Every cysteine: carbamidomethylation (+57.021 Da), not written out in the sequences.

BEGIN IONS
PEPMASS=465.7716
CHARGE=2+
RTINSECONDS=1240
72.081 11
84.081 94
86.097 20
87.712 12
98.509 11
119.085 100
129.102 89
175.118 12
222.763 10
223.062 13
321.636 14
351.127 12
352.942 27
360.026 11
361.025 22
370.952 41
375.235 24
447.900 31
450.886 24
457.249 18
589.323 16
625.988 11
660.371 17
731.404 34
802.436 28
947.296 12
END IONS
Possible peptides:
1. KAAAVDSLR: very strong
Modified residues: none
Calculated monoisotopic mass: 929.5294 Da
Backbone bonds with an ion: 6 of 8
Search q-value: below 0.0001
Fragment matches:
m/z 72.081: immonium V
m/z 84.081: immonium K-NH3
m/z 86.097: immonium L/I
m/z 175.118: y1
m/z 375.235: y3
m/z 589.323: y5
m/z 660.371: y6
m/z 731.404: y7
m/z 802.436: y8

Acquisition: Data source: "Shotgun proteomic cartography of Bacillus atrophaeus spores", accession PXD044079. The sample was obtained from Bacillus atrophaeus ATCC 9372. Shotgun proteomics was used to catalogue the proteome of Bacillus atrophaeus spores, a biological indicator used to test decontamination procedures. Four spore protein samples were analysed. Spore proteins briefly migrated on SDS-PAGE, excised as a single band, trypsin digested, and analysed by LC-MS/MS on a Q Exactive HF. Protease for the digest: trypsin. Acquisition instrument: Q Exactive HF.